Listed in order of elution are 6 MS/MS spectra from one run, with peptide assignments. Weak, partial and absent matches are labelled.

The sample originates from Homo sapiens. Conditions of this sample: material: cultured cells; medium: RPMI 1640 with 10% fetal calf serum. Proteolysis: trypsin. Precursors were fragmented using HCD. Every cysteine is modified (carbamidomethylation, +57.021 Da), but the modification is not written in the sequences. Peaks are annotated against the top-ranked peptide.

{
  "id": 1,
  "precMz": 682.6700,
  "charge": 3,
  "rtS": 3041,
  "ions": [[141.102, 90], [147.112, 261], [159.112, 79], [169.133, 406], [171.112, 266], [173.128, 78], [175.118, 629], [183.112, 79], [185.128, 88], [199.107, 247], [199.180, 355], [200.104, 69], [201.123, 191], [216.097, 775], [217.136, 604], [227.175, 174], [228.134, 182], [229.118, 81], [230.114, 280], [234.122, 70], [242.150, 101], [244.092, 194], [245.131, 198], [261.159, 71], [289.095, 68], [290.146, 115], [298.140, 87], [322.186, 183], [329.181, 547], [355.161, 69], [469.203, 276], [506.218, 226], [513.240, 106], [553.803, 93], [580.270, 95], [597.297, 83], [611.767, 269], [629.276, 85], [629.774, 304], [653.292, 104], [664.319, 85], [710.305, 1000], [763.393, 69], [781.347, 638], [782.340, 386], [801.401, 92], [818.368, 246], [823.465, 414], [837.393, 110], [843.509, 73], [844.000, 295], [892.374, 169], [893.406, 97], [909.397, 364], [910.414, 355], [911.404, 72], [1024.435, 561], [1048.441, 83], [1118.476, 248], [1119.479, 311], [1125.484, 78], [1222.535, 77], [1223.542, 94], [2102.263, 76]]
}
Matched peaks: 175.118 = y(1) +R; 290.146 = y(2) +D; 506.218 = y(4) +SE; 653.292 = y(5) +F; 710.305 = y(6) +G; 781.347 = y(7) +A; 909.397 = y(8) +Q; 1024.435 = y(9) +D; 1125.484 = y(10) +T; 1222.535 = y(11) +P; 611.767 = y(11)++; 227.175 = b(2) +IL; 823.465 = b(8); 892.374 = y(8)-NH3; 169.133 = b(3)-H2O++; 199.180 = a(2); 298.140 = int(PAE); 355.161 = int(PAEG); 469.203 = int(PAEGN); 1223.542 = y(11) 13C
Candidate: ILKPAEGNPTDQAGFSEDR at M+1
Reliability: probable
Chemical formula: C87H137N25O32
Bonds covered: 11 of 18
Stretches of unproven order: K3-N8, S16-E17

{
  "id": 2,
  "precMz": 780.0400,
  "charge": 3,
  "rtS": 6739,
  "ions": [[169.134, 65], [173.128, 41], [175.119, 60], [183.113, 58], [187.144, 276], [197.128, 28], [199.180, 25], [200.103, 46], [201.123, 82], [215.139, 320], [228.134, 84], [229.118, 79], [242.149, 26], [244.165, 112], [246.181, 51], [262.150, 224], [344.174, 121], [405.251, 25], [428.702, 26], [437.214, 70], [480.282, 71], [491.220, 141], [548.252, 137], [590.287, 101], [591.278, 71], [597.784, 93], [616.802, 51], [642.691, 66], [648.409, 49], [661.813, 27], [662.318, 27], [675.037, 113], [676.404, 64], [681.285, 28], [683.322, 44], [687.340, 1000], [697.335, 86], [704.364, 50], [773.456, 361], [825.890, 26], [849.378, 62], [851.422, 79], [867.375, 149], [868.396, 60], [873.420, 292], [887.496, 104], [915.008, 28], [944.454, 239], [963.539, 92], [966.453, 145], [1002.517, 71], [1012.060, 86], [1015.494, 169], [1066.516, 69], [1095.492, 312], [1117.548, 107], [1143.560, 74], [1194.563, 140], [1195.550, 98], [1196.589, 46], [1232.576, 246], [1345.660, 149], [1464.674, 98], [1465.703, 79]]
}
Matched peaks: 175.119 = y(1) +R; 262.150 = y(2) +S; 491.220 = y(5) +GGD; 590.287 = y(6) +V; 687.340 = y(7) +P; 344.174 = y(7)++; 873.420 = y(8) +W; 437.214 = y(8)++; 944.454 = y(9) +A; 1015.494 = y(10) +A; 1143.560 = y(11) +Q; 681.285 = b(6); 867.375 = b(8) +SV; 966.453 = b(9) +V; 1095.492 = b(10) +E; 548.252 = b(10)++; 1194.563 = b(11) +V; 597.784 = b(11)++; 661.813 = b(12)++ +Q; 697.335 = b(13)++ +A; 825.890 = b(15)++ +AW; 428.702 = y(8)-NH3++; 849.378 = b(8)-H2O; 169.134 = int(PV-CO); 197.128 = int(PV); 200.103 = int(QA); 201.123 = int(VE-CO); 228.134 = int(VQ); 229.118 = int(VE); 662.318 = b(12)++ 13C
Candidate: GLEDHESVVEVQAAWPVGGDSR at M+1
Reliability: probable
Chemical formula: C100H153N29O36
Bonds covered: 13 of 21
Stretches of unproven order: G1-E6, S7-V8, G18-D20

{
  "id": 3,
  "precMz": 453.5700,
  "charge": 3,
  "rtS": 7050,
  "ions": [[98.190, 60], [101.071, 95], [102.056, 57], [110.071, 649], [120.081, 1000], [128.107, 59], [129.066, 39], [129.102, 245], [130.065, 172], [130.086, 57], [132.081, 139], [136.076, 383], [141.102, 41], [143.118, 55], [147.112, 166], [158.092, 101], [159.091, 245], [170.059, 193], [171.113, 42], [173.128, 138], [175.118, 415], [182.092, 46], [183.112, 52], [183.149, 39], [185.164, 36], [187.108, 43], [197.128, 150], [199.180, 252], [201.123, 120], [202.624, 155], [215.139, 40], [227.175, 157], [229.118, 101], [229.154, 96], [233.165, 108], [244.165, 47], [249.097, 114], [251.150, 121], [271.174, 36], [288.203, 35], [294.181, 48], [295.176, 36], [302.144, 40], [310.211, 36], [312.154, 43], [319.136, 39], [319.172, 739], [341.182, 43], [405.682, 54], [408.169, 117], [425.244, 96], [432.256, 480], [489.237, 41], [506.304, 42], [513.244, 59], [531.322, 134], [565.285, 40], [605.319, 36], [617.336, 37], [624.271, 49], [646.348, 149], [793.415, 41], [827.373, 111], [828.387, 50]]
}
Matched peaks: 175.118 = y(1) +R; 319.172 = y(3) +GS; 432.256 = y(4) +I; 531.322 = y(5) +V; 646.348 = y(6) +D; 793.415 = y(7) +F; 565.285 = b(4); 827.373 = b(6) +FD; 158.092 = y(1)-NH3; 302.144 = y(3)-NH3; 405.682 = b(6)-NH3++; 143.118 = int(IG-CO); 171.113 = int(IG); 251.150 = int(HL); 513.244 = int(HLFD); 101.071 = Q immonium; 110.071 = H immonium; 120.081 = F immonium; 159.091 = W immonium
Candidate: WQHLFDVIGSR at M+1
Reliability: probable
Chemical formula: C63H92N18O16
Bonds covered: 6 of 10
Stretches of unproven order: W1-L4, G9-S10

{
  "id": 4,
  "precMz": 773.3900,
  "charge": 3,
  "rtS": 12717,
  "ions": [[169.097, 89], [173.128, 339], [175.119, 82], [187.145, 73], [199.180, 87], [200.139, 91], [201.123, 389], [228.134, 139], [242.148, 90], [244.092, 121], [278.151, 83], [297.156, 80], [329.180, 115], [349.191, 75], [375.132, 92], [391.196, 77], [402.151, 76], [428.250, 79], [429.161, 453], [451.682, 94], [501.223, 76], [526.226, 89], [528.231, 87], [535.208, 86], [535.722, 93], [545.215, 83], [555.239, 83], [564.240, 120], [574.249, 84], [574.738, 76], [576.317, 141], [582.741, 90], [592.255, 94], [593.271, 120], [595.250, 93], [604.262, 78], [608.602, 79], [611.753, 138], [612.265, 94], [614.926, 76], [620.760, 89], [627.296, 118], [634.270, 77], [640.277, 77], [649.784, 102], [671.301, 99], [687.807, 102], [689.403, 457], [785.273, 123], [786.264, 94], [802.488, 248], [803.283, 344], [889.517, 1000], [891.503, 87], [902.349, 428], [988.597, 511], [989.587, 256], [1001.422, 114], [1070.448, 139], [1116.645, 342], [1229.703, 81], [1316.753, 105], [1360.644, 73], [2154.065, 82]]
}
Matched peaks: 278.151 = y(2) +MK; 349.191 = y(3) +A; 576.317 = y(5) +NL; 689.403 = y(6) +I; 802.488 = y(7) +L; 889.517 = y(8) +S; 988.597 = y(9) +V; 1116.645 = y(10) +Q; 1316.753 = y(12) +SL; 244.092 = b(2) +QD; 375.132 = b(3) +M; 803.283 = b(7); 902.349 = b(8) +V; 1001.422 = b(9) +V; 785.273 = b(7)-H2O; 786.264 = b(7)-NH3; 1070.448 = b(10)-H2O; 2154.065 = b(20)-NH3; 173.128 = int(SL-CO); 200.139 = int(QV-CO); 201.123 = int(SL); 228.134 = int(QV); 242.148 = int(LQ); 329.180 = int(SLQ); 428.250 = int(VSLQ); 429.161 = int(PSED); 528.231 = int(PSEDV); 627.296 = int(PSEDVV)
Candidate: QDMPSEDVVSLQVSLINLAMK at M+1
Reliability: probable
Chemical formula: C99H169N25O34S2
Bonds covered: 13 of 20
Stretches of unproven order: Q1-D2, P4-D7, S10-L11, N17-L18, M20-K21

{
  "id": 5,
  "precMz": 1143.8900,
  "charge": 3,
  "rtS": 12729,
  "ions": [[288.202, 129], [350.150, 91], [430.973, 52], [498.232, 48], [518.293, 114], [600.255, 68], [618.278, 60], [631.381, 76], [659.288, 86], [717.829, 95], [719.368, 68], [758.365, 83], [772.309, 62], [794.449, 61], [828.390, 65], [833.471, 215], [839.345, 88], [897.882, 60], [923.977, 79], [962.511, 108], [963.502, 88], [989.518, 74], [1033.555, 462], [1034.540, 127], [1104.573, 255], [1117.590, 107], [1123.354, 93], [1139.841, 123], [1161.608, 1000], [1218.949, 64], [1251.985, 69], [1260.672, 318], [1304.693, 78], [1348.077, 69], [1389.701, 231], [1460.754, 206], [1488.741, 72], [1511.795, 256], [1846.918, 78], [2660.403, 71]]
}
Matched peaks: 288.202 = y(2) +LR; 518.293 = y(4) +TE; 631.381 = y(5) +L; 833.471 = y(7) +TT; 962.511 = y(8) +E; 1033.555 = y(9) +A; 1104.573 = y(10) +A; 1161.608 = y(11) +G; 1260.672 = y(12) +V; 1389.701 = y(13) +E; 1460.754 = y(14) +A; 350.150 = b(2) +YW; 1488.741 = y(28)-NH3++
Candidate: YWSQQ(deam)IEESTTVVTTQSAEVGAAETTLTELR
Reliability: unlikely
Other possibilities: YWSQ(deam)QIEESTTVVTTQSAEVGAAETTLTELR (unlikely); YWSQQIEESTTVVTTQSAEVGAAETTLTELR at M+1 (unlikely); YWSQQIEESTTVVTTQ(deam)SAEVGAAETTLTELR (unlikely)

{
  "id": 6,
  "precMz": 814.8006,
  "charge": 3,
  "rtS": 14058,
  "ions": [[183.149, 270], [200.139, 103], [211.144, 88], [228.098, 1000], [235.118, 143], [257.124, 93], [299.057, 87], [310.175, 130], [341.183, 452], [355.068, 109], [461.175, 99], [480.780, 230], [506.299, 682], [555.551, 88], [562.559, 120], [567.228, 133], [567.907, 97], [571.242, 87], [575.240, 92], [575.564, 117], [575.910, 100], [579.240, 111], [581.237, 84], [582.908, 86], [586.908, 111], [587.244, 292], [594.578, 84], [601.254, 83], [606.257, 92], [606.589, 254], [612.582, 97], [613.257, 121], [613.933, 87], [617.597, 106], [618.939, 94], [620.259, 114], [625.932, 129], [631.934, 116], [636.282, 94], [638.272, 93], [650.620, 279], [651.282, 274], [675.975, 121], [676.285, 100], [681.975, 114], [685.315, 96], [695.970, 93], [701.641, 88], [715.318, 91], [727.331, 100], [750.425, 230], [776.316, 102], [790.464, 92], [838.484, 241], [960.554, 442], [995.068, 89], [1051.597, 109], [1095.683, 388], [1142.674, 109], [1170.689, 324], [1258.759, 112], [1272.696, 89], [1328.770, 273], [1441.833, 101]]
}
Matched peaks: 310.175 = y(2) +YK; 506.299 = y(4) +PV; 750.425 = y(6) +ML; 960.554 = y(8) +PI; 480.780 = y(8)++; 1170.689 = y(10) +PL; 1328.770 = y(12) +SA; 1441.833 = y(13) +L; 838.484 = y(15)++ +PH; 995.068 = y(18)++ +EIA; 1051.597 = y(19)++ +L; 228.098 = b(2) +(ac)-AN; 341.183 = b(3) +L; 1272.696 = b(12); 183.149 = int(PL-CO); 211.144 = int(PL); 235.118 = int(PH)
Candidate: (ac)-ANLLEIAPHLSAPLPIMLPVYK
Reliability: confident
Chemical formula: C116H188N26O29S
Bonds covered: 11 of 21
Stretches of unproven order: A1-N2, E5-A7, P8-H9, S11-A12, P13-L14, P15-I16, M17-L18, P19-V20, Y21-K22